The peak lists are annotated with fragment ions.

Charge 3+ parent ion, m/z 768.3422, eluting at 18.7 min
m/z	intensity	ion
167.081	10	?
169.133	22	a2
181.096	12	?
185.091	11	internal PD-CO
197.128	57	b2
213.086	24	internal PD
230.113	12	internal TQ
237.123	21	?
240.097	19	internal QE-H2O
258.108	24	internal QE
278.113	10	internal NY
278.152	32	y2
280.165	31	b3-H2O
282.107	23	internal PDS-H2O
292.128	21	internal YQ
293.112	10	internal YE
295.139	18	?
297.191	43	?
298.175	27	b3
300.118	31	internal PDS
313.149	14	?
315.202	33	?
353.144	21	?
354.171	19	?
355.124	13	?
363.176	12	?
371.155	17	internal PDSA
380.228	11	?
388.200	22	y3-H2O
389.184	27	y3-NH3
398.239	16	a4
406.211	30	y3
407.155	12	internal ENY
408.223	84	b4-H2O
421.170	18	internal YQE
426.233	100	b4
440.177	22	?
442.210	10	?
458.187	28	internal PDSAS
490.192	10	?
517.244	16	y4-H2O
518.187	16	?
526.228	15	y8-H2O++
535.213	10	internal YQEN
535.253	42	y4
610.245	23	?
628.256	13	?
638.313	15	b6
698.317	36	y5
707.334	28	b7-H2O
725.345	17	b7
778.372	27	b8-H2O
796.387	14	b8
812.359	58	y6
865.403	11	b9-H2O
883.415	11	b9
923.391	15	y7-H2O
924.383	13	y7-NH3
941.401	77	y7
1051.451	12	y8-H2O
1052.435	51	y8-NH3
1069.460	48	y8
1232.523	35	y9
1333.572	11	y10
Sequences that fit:
1. (+26)-LGTQPDSASSTYQENYEQMK (90%)
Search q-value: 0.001; Protein match: Methylcrotonoyl-CoA carboxylase beta chain, mitochondrial (Mccc2, Q3ULD5); Protein's organism: Mus musculus

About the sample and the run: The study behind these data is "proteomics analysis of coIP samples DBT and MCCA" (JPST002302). This sample is of Mus musculus origin. The sample: genotype: wild type; treatment: anti-MCCA antibody pull-down. Proteolysis: trypsin. MS2 spectra: HCD, acquired on Q Exactive.